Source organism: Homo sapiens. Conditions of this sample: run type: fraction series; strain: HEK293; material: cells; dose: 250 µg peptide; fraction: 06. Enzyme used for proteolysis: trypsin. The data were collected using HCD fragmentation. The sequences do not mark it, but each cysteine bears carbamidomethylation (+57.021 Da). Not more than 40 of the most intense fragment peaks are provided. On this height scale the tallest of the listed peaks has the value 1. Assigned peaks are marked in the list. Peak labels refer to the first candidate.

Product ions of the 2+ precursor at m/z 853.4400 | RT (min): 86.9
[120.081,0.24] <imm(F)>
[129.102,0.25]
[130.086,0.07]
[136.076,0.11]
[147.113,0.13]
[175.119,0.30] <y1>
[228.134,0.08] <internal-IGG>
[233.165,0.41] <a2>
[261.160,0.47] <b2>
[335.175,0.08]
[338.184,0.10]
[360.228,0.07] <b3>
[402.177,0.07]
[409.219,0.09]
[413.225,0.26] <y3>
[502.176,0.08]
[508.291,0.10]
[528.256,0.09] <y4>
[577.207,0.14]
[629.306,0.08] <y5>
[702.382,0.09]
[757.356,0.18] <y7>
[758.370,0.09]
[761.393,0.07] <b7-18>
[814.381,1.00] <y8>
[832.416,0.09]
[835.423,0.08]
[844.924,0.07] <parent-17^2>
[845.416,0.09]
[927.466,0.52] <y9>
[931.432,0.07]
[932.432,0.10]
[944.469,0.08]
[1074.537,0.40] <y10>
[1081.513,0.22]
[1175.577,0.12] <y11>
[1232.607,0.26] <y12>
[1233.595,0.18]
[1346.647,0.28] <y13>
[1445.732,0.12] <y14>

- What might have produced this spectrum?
  1. IFVNGTFIGGATDTHR (99%)

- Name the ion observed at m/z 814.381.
  The ion y8 gives the peak at m/z 814.381; it corresponds to the last 8 residues (GGATDTHR), charge 1+.

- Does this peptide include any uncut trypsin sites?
  There are none.

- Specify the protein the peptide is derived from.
  Glutaredoxin-2, mitochondrial (GLRX2, Q9NS18), residues 124 to 139.